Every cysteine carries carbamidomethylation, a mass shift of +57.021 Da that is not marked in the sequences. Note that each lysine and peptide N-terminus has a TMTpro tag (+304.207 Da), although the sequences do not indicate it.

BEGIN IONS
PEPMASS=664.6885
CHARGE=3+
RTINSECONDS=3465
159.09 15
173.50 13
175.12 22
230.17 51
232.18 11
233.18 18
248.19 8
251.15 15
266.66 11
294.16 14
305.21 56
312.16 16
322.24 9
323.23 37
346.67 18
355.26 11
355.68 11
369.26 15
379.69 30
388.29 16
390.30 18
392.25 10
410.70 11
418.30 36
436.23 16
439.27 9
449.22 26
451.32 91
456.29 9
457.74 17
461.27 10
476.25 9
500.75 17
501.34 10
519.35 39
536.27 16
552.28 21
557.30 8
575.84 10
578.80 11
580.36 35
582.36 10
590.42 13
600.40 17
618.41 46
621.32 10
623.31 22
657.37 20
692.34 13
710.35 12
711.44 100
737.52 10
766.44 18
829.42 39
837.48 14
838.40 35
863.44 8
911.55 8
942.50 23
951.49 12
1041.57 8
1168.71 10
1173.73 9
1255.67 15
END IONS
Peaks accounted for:
175.12 → y1
456.29 → y4
657.37 → y6
829.42 → y8
942.50 → y9
1041.57 → y10
392.25 → b1
552.28 → b2
623.31 → b3
710.35 → b4
838.40 → b5
951.49 → b6
439.27 → y4-NH3
692.34 → b4-H2O
305.21 → cleaved tag
ID: SCASQLVLGDNSPALR (0.99)
Mods: only the fixed ones
Theoretical neutral mass: 1991.0431 Da
Intensity explained: 24%
Species: Rattus norvegicus
Precursor neutral mass: 1991.044 Da
Order not fixed by the main ion series: G9-D10, N11-S12, P13-L15

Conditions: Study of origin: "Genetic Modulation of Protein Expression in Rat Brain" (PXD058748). Sample species: Rattus norvegicus. Experimental condition: material: whole brain. The enzyme used for digestion was trypsin. Instrument used: Orbitrap Fusion. Fragmentation used: HCD.